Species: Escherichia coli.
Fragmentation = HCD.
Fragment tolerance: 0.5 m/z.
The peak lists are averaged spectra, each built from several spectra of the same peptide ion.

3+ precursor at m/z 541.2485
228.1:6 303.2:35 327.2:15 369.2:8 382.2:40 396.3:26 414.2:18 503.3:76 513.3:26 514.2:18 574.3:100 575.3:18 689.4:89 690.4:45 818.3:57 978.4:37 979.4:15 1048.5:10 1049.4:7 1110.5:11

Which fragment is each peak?
303.2: y3 +AGR
503.3: y5 +EA
574.3: y6 +A
689.4: y7 +D
818.3: y8 +E
978.4: y9 +C(cam)
327.2: b4
414.2: b5 +S
513.3: b6 +V
1048.5: b10
396.3: b5-H2O
575.3: y6 isotope
690.4: y7 isotope
979.4: y9 isotope
1049.4: b10 isotope

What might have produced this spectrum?
VGGLSVMC(cam)EDAEAAGR, near certain